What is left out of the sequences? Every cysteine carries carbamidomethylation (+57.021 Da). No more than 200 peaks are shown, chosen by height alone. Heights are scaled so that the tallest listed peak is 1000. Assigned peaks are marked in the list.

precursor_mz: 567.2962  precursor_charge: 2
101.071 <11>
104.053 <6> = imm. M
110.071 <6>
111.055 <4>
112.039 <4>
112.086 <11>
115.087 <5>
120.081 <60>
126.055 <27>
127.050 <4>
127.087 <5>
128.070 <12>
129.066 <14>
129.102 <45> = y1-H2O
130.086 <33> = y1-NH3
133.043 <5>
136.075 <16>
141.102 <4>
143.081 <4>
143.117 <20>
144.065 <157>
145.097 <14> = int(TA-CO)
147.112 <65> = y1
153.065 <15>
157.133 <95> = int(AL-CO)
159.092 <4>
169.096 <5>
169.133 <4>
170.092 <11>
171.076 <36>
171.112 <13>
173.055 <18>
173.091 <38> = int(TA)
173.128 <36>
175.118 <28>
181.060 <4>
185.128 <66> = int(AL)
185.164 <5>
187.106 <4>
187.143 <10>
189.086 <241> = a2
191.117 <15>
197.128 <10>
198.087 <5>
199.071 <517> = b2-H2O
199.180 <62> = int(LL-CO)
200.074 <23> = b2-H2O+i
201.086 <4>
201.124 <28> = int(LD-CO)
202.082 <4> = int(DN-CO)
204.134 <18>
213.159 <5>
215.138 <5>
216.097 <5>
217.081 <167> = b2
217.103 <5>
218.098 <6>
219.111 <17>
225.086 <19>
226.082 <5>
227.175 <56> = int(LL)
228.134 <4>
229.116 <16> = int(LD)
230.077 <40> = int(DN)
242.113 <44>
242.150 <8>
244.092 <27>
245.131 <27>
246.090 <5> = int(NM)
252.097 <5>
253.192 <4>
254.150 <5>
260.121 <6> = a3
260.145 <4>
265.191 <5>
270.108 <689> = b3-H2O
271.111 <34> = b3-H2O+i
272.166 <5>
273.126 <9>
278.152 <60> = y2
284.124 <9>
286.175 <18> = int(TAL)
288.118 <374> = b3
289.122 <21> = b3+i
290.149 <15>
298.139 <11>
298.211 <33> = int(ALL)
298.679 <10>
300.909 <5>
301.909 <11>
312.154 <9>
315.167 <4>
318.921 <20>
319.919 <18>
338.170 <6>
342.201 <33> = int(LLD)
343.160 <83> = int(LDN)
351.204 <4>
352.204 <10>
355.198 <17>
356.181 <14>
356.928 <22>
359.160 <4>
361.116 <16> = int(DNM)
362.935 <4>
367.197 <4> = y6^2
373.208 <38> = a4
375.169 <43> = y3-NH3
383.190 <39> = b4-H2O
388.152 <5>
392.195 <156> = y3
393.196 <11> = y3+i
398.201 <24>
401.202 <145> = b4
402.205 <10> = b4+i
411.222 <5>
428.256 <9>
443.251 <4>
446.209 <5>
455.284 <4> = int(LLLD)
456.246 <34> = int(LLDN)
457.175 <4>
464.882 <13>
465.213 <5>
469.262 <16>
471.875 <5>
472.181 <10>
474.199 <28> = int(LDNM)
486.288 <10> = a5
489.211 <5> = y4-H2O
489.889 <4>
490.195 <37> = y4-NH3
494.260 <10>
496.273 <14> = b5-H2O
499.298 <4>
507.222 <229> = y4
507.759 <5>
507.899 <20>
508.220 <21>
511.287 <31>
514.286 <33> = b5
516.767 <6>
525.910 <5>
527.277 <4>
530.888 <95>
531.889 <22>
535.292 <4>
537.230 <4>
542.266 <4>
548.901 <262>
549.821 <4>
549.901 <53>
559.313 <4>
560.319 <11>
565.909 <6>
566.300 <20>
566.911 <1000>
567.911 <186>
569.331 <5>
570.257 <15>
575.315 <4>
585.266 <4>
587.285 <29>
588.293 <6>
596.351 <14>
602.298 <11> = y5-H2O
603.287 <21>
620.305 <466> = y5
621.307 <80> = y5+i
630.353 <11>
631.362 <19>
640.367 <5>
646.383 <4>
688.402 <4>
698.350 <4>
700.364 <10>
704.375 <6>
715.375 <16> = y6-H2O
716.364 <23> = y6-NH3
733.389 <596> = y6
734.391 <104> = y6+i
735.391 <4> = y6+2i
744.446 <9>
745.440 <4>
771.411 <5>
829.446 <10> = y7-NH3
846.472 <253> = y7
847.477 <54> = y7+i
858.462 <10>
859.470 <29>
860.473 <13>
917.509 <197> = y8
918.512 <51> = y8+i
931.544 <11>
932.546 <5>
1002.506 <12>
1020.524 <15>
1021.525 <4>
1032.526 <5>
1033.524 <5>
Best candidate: DTALLLDNMK
Posterior probability: 0.99
Competing matches: none in contention
Elemental formula: C48H84N12O17S
Backbone bonds with an ion: 8 of 9
From protein: Anterior gradient protein 2 homolog (AGR2, O95994)
Organism: Homo sapiens
Precursor neutral mass: 1132.578 Da
Order not fixed by the main ion series: D1-T2

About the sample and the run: Sampled organism(s): Homo sapiens. The sample: material: colorectal tissue, microdissected cells (FFPE); clinical group: normal mucosa. Fragmentation was done with HCD.